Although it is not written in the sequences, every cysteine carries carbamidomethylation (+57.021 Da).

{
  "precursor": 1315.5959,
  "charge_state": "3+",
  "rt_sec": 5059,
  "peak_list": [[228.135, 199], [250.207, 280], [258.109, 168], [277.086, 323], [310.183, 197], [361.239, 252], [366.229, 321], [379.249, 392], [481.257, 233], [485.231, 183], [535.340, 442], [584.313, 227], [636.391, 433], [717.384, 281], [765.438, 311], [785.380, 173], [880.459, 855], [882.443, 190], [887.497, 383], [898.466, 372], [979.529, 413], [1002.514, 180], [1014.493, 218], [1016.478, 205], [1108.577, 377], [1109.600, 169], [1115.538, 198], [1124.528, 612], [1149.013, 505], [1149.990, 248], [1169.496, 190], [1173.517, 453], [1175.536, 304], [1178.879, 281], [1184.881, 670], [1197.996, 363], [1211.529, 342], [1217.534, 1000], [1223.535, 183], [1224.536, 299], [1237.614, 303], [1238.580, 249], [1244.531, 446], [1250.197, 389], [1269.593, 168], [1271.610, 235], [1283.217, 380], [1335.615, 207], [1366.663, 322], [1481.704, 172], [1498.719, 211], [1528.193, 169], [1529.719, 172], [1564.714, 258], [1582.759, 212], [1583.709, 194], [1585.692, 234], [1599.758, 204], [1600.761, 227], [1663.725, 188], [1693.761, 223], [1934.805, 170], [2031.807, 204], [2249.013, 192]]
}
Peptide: VQGEAVSNIQENTQTPTVQEES[+79.9663]EEEEVDETGVEVK[+4.0251]
Reliability: 95%
Other possibilities: VQGEAVSNIQENTQTPT[+79.9663]VQEESEEEEVDETGVEVK[+4.0251], 5%
These differ only in where the modification sits.
Calculated mass: 3943.7521 Da
Precursor mass error: +3.5 ppm
Cleavages seen: 18 of 34
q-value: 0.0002
Source protein: Nascent polypeptide-associated complex subunit alpha (NACA, Q13765)
Position in protein: 145-179
Organism: Homo sapiens
Neutral mass: 3943.766 Da
Residues whose order the peaks leave open: V1-Q2, G3-A5, S7-N8, Q10-N12, T13-Q14, P16-E23, G31-V32, V34-K35
Interpreted peaks, assuming the first: 228.135 is b2; 250.207 is y2; 258.109 is int. QE; 310.183 is y6-NH3^2; 361.239 is y3-H2O; 379.249 is y3; 481.257 is y9-H2O^2; 485.231 is b5; 535.340 is y5; 584.313 is b6; 636.391 is y6; 765.438 is y7; 785.380 is b8; 880.459 is y8; 898.466 is b9; 979.529 is y9; 1108.577 is y10; 1124.528 is y20-H3PO4^2; 1173.517 is y20^2; 1237.614 is y11; 1269.593 is b12; 1366.663 is y12; 1481.704 is b14-NH3; 1498.719 is b14; 1564.714 is y14-H3PO4; 1582.759 is b15-NH3; 1599.758 is b15; 1600.761 is b15 iso1; 1693.761 is y15-H3PO4; 2031.807 is y17-NH3

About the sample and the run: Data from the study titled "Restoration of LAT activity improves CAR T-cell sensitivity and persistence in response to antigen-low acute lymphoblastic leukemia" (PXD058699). Sample: Homo sapiens. Sample details: strain: Jurkat (CD22BBz CAR clone) co-incubated with NALM6; material: cells; time: 15 min co-incubation; extract: phosphopeptides (TiO2 and Fe-NTA enrichment); fraction: high pH fraction 6. The digest was prepared with trypsin. Instrument: Q Exactive HF-X, HCD.